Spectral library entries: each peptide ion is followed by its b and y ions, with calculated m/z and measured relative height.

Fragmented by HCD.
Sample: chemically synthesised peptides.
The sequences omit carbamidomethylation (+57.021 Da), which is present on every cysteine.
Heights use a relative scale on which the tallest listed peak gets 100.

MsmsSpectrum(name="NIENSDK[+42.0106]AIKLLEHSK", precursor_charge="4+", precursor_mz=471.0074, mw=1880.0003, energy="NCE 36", peaks=[(147.113, 35, "y1"), (186.106, 3, "y3^2"), (228.134, 42, "b2"), (234.145, 69, "y2"), (357.177, 39, "b3"), (363.711, 4, "y6^2"), (371.204, 72, "y3"), (427.758, 37, "y7^2"), (470.937, 4, "y12^3"), (484.300, 17, "y8^2"), (500.246, 51, "y4"), (519.819, 27, "y9^2"), (558.252, 4, "b5"), (604.872, 42, "y10^2"), (613.330, 82, "y5"), (662.385, 18, "y11^2"), (705.901, 35, "y12^2"), (726.414, 100, "y6"), (762.923, 9, "y13^2"), (854.509, 50, "y7"), (967.594, 24, "y8"), (1038.631, 18, "y9")])

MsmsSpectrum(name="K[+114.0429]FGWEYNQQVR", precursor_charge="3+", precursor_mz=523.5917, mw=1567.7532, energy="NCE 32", peaks=[(175.119, 35, "y1"), (274.187, 24, "y2"), (317.161, 5, "b4^2"), (322.677, 4, "y5^2"), (390.214, 20, "b2"), (402.246, 38, "y3"), (447.235, 19, "b3"), (530.305, 65, "y4"), (633.314, 44, "b4"), (644.347, 100, "y5"), (762.357, 66, "b5"), (807.411, 33, "y6"), (925.420, 17, "b6"), (936.453, 5, "y7")])

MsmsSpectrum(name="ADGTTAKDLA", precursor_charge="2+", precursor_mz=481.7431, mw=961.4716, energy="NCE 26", peaks=[(187.071, 72, "b2"), (203.139, 10, "y2"), (244.093, 21, "b3"), (309.676, 4, "y6^2"), (318.166, 2, "y3"), (345.140, 16, "b4"), (360.200, 3, "y7^2"), (380.677, 7, "b8^2"), (388.711, 2, "y8^2"), (437.219, 23, "b9^2"), (446.188, 2, "b5"), (446.261, 26, "y4"), (517.298, 42, "y5"), (618.346, 100, "y6"), (645.320, 3, "b7"), (719.393, 17, "y7"), (760.347, 57, "b8"), (776.415, 76, "y8"), (873.431, 35, "b9"), (891.442, 18, "y9")])

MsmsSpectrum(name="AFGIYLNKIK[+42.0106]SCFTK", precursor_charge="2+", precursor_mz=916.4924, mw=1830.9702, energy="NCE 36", peaks=[(147.113, 13, "y1"), (219.113, 48, "b2"), (248.160, 21, "y2"), (276.134, 100, "b3"), (389.218, 19, "b4"), (395.229, 16, "y3"), (527.292, 6, "y8^2"), (552.282, 5, "b5"), (555.260, 19, "y4"), (584.313, 2, "y9^2"), (640.855, 2, "y10^2"), (642.292, 40, "y5"), (665.366, 2, "b6"), (722.387, 6, "y11^2"), (807.440, 2, "y13^2"), (812.397, 56, "y6"), (925.481, 34, "y7"), (1020.588, 6, "b9"), (1053.576, 16, "y8"), (1167.619, 29, "y9"), (1280.703, 18, "y10"), (1443.766, 18, "y11")])

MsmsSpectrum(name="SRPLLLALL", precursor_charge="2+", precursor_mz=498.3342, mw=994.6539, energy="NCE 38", peaks=[(132.102, 17, "y1"), (244.140, 7, "b2"), (245.186, 14, "y2"), (284.184, 2, "b5^2"), (340.726, 6, "b6^2"), (376.245, 2, "b7^2"), (454.277, 7, "b4"), (567.361, 41, "b5"), (680.445, 57, "b6"), (751.482, 100, "b7"), (864.567, 12, "b8")])

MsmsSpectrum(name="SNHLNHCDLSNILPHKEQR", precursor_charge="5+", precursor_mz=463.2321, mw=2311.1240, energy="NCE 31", peaks=[(175.119, 6, "y1"), (202.082, 6, "b2"), (265.480, 5, "y6^3"), (303.178, 20, "y2"), (326.800, 2, "b8^3"), (339.141, 9, "b3"), (349.191, 70, "y5^2"), (352.167, 2, "b6^2"), (397.717, 100, "y6^2"), (432.220, 14, "y3"), (452.225, 4, "b4"), (454.259, 12, "y7^2"), (489.696, 58, "b8^2"), (510.801, 2, "y8^2"), (546.238, 27, "b9^2"), (560.315, 55, "y4"), (566.268, 4, "b5"), (567.823, 3, "y9^2"), (589.754, 12, "b10^2"), (646.775, 24, "b11^2"), (697.374, 20, "y5"), (703.327, 6, "b6"), (794.427, 14, "y6"), (978.385, 5, "b8"), (1091.469, 2, "b9")])

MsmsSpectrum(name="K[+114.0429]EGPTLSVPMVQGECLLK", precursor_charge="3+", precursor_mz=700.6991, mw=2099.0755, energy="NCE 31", peaks=[(147.113, 10, "y1"), (260.197, 7, "y2"), (372.188, 5, "b2"), (414.217, 4, "b7^2"), (473.755, 3, "y8^2"), (512.277, 4, "b9^2"), (533.312, 9, "y4"), (587.802, 100, "y10^2"), (627.310, 8, "b5"), (637.336, 3, "y11^2"), (662.354, 3, "y5"), (691.361, 3, "b12^2"), (719.376, 35, "y6"), (740.394, 14, "b6"), (827.426, 30, "b7"), (847.434, 30, "y7"), (926.494, 48, "b8"), (946.503, 38, "y8"), (1077.543, 16, "y9"), (1154.587, 6, "b10"), (1174.596, 76, "y10")])

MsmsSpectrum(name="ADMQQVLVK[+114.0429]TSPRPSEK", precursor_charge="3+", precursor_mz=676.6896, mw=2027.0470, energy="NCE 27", peaks=[(147.113, 15, "y1"), (187.071, 12, "b2"), (318.112, 11, "b3"), (446.170, 13, "b4"), (451.241, 11, "y8^2"), (572.309, 43, "y9^2"), (574.229, 13, "b5"), (621.844, 36, "y10^2"), (658.337, 21, "b11^2"), (673.297, 9, "b6"), (678.386, 99, "y11^2"), (713.394, 15, "y6"), (727.920, 86, "y12^2"), (786.381, 13, "b7"), (791.949, 100, "y13^2"), (800.426, 18, "y7"), (855.979, 37, "y14^2"), (901.474, 31, "y8"), (921.499, 25, "y15^2"), (1143.612, 10, "y9"), (1242.680, 9, "y10")])

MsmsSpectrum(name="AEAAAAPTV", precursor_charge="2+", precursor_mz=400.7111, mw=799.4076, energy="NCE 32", peaks=[(118.086, 68, "y1"), (201.087, 100, "b2"), (219.134, 32, "y2"), (272.124, 54, "b3"), (316.187, 69, "y3"), (343.161, 42, "b4"), (387.224, 9, "y4"), (414.198, 46, "b5"), (485.235, 28, "b6")])

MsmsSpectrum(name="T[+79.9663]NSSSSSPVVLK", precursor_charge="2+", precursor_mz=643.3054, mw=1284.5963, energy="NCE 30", peaks=[(147.113, 63, "y1"), (260.197, 96, "y2"), (296.064, 9, "b2"), (555.386, 45, "y5"), (642.419, 39, "y6"), (729.451, 74, "y7"), (816.483, 93, "y8"), (903.515, 100, "y9"), (990.547, 28, "y10")])

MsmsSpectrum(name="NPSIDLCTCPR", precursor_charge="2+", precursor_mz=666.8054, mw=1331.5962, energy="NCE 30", peaks=[(175.119, 2, "y1"), (212.103, 28, "b2"), (272.172, 10, "y2"), (299.135, 8, "b3"), (403.686, 3, "y6^2"), (412.219, 2, "b4"), (432.202, 9, "y3"), (517.742, 2, "y8^2"), (527.246, 6, "b5"), (533.250, 20, "y4"), (609.784, 40, "y10^2"), (693.281, 45, "y5"), (806.365, 38, "y6"), (921.392, 100, "y7"), (1034.476, 44, "y8"), (1121.508, 33, "y9")])

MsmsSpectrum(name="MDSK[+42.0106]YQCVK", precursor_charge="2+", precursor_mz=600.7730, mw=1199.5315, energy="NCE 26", peaks=[(147.113, 21, "y1"), (246.181, 8, "y2"), (247.075, 42, "b2"), (334.107, 7, "b3"), (406.212, 29, "y3"), (434.223, 9, "y6^2"), (477.739, 36, "y7^2"), (504.212, 9, "b4"), (534.270, 33, "y4"), (535.253, 11, "y8^2"), (667.276, 5, "b5"), (697.334, 100, "y5"), (795.334, 3, "b6"), (867.439, 22, "y6"), (954.471, 69, "y7"), (1054.433, 3, "b8"), (1069.498, 49, "y8")])